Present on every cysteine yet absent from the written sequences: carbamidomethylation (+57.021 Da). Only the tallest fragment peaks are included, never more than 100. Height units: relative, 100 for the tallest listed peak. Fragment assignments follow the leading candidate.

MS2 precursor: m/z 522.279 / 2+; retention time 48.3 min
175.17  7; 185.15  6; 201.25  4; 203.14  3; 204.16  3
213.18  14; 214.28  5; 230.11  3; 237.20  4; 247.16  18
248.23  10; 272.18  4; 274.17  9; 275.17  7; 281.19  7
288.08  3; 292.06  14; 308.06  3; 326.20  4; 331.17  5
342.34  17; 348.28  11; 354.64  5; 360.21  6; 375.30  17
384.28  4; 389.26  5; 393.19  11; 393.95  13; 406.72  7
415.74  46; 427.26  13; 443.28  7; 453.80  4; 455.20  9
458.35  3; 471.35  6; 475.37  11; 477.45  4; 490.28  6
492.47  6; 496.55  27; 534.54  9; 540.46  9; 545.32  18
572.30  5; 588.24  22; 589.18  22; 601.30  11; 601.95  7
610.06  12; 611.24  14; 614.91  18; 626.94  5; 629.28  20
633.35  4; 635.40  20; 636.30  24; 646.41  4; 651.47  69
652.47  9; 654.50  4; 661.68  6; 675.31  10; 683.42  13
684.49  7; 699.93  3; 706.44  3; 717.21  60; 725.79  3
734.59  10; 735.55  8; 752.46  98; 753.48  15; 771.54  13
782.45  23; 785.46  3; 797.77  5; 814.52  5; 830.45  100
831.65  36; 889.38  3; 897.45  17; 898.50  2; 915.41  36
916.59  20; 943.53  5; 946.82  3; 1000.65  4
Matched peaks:
| m/z | ion |
|---|---|
| 175.17 | y1 |
| 651.47 | y5 |
| 752.46 | y6 |
| 915.41 | y7 |
| 292.06 | b2 |
| 393.19 | b3 |
| 540.46 | b4 |
| 782.45 | b6 |
| 633.35 | y5-H2O |
| 897.45 | y7-H2O |
| 274.17 | b2-H2O |
| 375.30 | y3 or b3-H2O |
| 652.47 | y5 M+1 |
| 753.48 | y6 M+1 |
| 916.59 | y7 M+1 |
Potential peptides:
1. KYTFELSR - 99%
PTMs: none; Calculated monoisotopic mass: 1042.5447 Da; Share of listed intensity explained: 30%; Cleavages seen: 6 of 7; From protein: Vitamin D-binding protein (GC, P02774); Protein positions: 345-352; Specificity: one end was not made by the enzyme; Residues the ladder does not order: E5-L6

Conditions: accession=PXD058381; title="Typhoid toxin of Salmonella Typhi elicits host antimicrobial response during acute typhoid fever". This sample is of Homo sapiens origin. Recorded for this sample: material: blood plasma, immunodepleted of 14 abundant proteins. The proteins underwent trypsin digestion. Data were collected with CID fragmentation on LTQ Orbitrap Elite. The fragment scans are low resolution (about ±0.5 m/z).